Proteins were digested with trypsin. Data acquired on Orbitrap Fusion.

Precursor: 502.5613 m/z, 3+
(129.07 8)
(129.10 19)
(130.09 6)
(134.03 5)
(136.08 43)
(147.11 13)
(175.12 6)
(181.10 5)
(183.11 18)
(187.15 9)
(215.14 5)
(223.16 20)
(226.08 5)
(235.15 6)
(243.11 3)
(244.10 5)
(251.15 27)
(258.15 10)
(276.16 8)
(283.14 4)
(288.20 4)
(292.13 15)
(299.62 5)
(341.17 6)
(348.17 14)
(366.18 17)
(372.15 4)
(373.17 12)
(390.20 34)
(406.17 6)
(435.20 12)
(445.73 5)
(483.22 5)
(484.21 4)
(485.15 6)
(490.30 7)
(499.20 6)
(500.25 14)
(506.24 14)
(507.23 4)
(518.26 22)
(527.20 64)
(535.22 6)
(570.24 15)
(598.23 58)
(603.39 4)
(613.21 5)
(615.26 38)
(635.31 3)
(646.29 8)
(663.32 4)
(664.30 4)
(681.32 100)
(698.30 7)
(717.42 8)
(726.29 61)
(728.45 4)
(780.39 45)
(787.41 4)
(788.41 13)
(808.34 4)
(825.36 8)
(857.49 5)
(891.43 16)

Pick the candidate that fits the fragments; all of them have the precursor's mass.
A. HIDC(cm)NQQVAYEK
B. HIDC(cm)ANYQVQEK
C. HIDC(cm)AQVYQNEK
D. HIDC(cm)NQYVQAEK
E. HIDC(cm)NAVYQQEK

(C)

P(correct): 0.99
Assigned peaks:
681.32	y_5
527.20	b_4
726.29	b_6
598.23	b_5
780.39	y_6
136.08	Y immonium
390.20	y_3
251.15	b_2
518.26	y_4
223.16	a_2
129.10	y_1-H2O
366.18	b_3
891.43	y_7-NH3
570.24	a_5
292.13	int(YQ)
348.17	b_3-H2O
500.25	y_4-H2O
147.11	y_1
373.17	y_3-NH3
258.15	y_2-H2O
825.36	b_7
276.16	y_2
698.30	a_6
130.09	y_1-NH3
535.22	int(YQNE)
341.17	y_5(2+)
499.20	a_4
406.17	int(YQN)
299.62	b_5(2+)
445.73	y_7-H2O(2+)
226.08	int(NE-H2O)
244.10	int(NE)
808.34	b_7-NH3
664.30	y_5-NH3
372.15	int(QNE)
663.32	y_5-H2O
243.11	int(QN)